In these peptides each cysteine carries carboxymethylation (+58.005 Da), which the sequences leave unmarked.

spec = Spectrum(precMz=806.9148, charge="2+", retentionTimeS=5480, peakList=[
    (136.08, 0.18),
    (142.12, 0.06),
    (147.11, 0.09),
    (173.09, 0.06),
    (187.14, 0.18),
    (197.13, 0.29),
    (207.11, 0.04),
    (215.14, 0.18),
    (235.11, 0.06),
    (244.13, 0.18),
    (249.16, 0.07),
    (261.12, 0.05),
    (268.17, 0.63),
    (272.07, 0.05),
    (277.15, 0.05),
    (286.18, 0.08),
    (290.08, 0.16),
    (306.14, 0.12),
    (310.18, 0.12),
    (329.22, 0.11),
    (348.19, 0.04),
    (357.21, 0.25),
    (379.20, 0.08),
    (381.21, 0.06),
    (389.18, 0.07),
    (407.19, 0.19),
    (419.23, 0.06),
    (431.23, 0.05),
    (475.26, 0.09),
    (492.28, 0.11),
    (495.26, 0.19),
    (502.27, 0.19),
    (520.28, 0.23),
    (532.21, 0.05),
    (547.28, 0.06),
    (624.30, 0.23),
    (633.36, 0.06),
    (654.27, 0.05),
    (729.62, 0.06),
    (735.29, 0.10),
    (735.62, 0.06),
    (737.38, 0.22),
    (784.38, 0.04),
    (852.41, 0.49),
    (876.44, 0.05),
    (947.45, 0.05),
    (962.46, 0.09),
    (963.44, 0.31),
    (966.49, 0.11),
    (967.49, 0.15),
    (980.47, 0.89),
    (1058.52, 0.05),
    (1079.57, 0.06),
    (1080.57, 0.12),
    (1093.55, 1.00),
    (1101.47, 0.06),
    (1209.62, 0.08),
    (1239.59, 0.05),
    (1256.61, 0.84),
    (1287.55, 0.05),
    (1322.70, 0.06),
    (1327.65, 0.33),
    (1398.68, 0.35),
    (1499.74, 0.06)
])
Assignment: ITAAYLQDIENAYK - near certain
Mods: none
Formula: C73H113N17O24
Precursor mass error: +0.4 ppm
Matched intensity: 83%
Residues whose order the peaks leave open: none
Matched peaks:
m/z 136.08: immonium Y
m/z 147.11: y1
m/z 173.09: internal TA
m/z 187.14: a2
m/z 197.13: b2-H2O
m/z 207.11: internal AY-CO
m/z 215.14: b2
m/z 235.11: internal AY
m/z 244.13: internal TAA
m/z 249.16: internal YL-CO
m/z 268.17: b3-H2O
m/z 277.15: internal YL
m/z 286.18: b3
m/z 306.14: internal AAY
m/z 310.18: y2
m/z 329.22: a4
m/z 348.19: internal AYL
m/z 357.21: b4
m/z 381.21: y3
m/z 407.19: internal TAAY
m/z 419.23: internal AAYL
m/z 492.28: a5
m/z 495.26: y4
m/z 502.27: b5-H2O
m/z 520.28: b5
m/z 547.28: y9++
m/z 624.30: y5
m/z 633.36: b6
m/z 737.38: y6
m/z 852.41: y7
m/z 876.44: b8
m/z 962.46: y8-H2O
m/z 963.44: y8-NH3
m/z 980.47: y8
m/z 1093.55: y9
m/z 1239.59: y10-NH3
m/z 1256.61: y10
m/z 1327.65: y11
m/z 1398.68: y12
m/z 1499.74: y13

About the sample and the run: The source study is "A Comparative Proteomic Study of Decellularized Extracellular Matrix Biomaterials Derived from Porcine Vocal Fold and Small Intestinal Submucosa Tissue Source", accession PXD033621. Origin (species): Sus scrofa. Vocal fold dECM made by NaCl lysis, nuclease and isopropanol washes, then cryomilling. Lysates run as a single stacking gel band, reduced with DTT, alkylated with iodoacetic acid, trypsin digested. Nano-LC C18 3 h gradient, Orbitrap Fusion, HCD top speed. The sample: material: vocal fold; treatment: native (not decellularized). The digesting enzyme was trypsin. Mass spectrometer: Orbitrap Fusion.